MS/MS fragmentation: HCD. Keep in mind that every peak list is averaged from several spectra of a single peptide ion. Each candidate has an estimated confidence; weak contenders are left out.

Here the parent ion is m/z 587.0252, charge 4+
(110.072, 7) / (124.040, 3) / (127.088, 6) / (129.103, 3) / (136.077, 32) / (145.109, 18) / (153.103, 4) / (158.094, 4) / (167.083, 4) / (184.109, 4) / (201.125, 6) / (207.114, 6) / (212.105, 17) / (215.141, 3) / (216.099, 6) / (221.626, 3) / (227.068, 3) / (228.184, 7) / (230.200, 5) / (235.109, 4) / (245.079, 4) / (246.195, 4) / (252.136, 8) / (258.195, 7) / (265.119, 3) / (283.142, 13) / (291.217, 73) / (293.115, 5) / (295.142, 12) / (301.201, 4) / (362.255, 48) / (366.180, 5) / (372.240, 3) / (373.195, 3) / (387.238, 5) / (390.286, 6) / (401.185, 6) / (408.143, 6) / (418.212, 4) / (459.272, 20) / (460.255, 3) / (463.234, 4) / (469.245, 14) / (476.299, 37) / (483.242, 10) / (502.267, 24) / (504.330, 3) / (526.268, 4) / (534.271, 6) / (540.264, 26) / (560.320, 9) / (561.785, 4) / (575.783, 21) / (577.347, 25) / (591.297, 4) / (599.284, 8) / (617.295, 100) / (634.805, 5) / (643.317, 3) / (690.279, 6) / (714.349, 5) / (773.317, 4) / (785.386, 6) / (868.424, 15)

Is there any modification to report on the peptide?
Yes, it carries an iTRAQ 4-plex tag on the N-terminus, phosphorylation on T7 and an iTRAQ 4-plex tag on K18.

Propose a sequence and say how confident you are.
1. [iTRAQ4plex]-LEDDPAT[Phospho]PNAYEDITNAK[iTRAQ4plex]: 99%

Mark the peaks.
Y immonium = 136.077; intact tag = 145.109; PN-CO internal = 184.109; AY-CO internal = 207.114; PN internal = 212.105; IT internal = 215.141; TN internal = 216.099; ED-H2O internal = 227.068; a1 = 230.200; AY internal = 235.109; ED internal = 245.079; b1 = 258.195; YE-CO internal = 265.119; PNA internal = 283.142; y1 = 291.217; YE internal = 293.115; y2 = 362.255; b2 = 387.238; YED internal = 408.143; y3-NH3 = 459.272; y3 = 476.299; b3 = 502.267; y4-NH3 = 560.320; y4 = 577.347; b4-H2O = 599.284; b4 = 617.295; PNAYED internal = 690.279; b5 = 714.349; b6 = 785.386; b7-H3PO4 = 868.424

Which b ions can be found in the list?
b1, b2, b3, b4, b5 and b6.

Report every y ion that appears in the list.
y1, y2, y3 and y4.